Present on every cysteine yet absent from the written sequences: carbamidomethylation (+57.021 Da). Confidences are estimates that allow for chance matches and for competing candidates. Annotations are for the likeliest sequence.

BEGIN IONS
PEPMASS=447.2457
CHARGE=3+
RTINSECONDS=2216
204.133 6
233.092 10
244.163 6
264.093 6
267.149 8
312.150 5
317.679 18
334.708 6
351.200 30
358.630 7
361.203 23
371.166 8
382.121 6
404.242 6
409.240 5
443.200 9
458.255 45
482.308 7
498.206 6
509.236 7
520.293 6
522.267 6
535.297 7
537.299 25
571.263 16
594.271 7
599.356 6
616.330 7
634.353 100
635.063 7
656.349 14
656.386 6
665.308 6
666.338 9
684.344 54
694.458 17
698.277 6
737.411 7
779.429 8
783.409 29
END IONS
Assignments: 361.203 = y3, 458.255 = y4, 656.386 = y6, 443.200 = b4, 571.263 = b6, 684.344 = b7, 783.409 = b8, 537.299 = y11-H2O 2+, 666.338 = b7-H2O, 656.349 = a7
Interpretation: TFHGAGLVVPVDK
Estimated confidence: 0.99
Alternative assignments: nothing close
Modifications: none; Mass error: -10.7 ppm; Explained intensity: 41%; Backbone bonds with an ion: 6 of 12; Protein match: Histone PARylation factor 1 (HPF1, Q9NWY4); Position in protein: 221-233; Taxon: Homo sapiens; Stretches of unproven order: T1-G4, A5-G6, V11-K13

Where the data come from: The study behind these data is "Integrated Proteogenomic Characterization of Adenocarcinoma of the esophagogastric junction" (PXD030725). The material is from Homo sapiens. Sample details: material: esophagogastric junction tissue. Proteins were proteolysed with trypsin. These spectra were measured on autoflex.